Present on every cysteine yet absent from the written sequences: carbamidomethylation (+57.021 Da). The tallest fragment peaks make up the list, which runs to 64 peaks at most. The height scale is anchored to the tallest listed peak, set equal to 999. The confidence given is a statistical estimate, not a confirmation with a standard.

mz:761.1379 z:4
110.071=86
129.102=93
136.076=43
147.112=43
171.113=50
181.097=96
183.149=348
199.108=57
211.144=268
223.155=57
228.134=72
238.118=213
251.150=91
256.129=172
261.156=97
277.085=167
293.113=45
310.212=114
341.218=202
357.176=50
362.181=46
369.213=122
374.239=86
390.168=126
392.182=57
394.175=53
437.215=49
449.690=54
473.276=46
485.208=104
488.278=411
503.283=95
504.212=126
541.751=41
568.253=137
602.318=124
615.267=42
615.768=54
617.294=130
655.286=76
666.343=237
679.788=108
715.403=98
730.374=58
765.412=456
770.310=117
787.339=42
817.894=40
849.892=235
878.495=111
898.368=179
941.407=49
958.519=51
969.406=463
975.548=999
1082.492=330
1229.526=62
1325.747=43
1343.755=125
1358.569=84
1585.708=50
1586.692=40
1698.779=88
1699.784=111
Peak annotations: y1 = 147.112; y2 = 261.156; y3 = 374.239; y4 = 503.283; y5 = 666.343; y6 = 765.412; y7 = 878.495; y8 = 975.548; y8(2+) = 488.278; y12 = 1343.755; b2 = 251.150; b4 = 437.215; b5 = 568.253; b6 = 655.286; b7 = 770.310; b8 = 898.368; b8(2+) = 449.690; b9 = 969.406; b9(2+) = 485.208; b10 = 1082.492; b10(2+) = 541.751; b11 = 1229.526; b11(2+) = 615.267; b12 = 1358.569; b12(2+) = 679.788; b14 = 1585.708; b15 = 1698.779; b15(2+) = 849.892; y1-H2O = 129.102; y8-NH3 = 958.519; y12-H2O = 1325.747; b3-H2O = 362.181; a2 = 223.155; a9 = 941.407; int(GI) = 171.113; int(PT-H2O) = 181.097; int(LP-CO) = 183.149; int(PT) = 199.108; int(LP) = 211.144; int(LN) = 228.134; int(PTG-H2O) = 238.118; int(PTG) = 256.129; int(M[+15.9949]E) = 277.085; int(YE) = 293.113; int(PIV) = 310.212; int(LNL) = 341.218; int(ELN) = 357.176; int(LPTG) = 369.213; int(IM[+15.9949]E) = 390.168; int(VYE) = 392.182; int(PIVY) = 473.276; int(M[+15.9949]ELN) = 504.212; int(PIVYE) = 602.318; int(PIVYEL) = 715.403; imm(H) = 110.071; imm(Y) = 136.076; b11(2+) M+1 = 615.768; b15 M+1 = 1699.784
Possible sequences:
1. HLEGMSDQAIM[+15.9949]ELNLPTGIPIVYELNK, 99%
PTMs: oxidation on M11; Elemental formula: C134H217N33O43S2; Calculated mass: 3040.5249 Da; Intensity explained: 96%; Bond coverage: 20 of 26; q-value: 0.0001; Protein: Phosphoglycerate mutase 2 (PGAM2, P15259); Taxon: Homo sapiens; Measured neutral mass: 3040.522 Da; Order not shown by the fragments: H1-L2, E3-G4, L13-N14, P16-I19

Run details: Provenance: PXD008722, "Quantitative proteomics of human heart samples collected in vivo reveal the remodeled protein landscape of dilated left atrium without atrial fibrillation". The specimen is from Homo sapiens. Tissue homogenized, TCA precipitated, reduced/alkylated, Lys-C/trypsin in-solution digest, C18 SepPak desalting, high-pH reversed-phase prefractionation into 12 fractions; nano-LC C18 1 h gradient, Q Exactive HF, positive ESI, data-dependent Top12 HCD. Sample conditions: material: right atrium biopsy; clinical group: mitral valve regurgitation; fraction: 4. The peptides come from proteins digested with trypsin. Spectra were acquired by HCD fragmentation.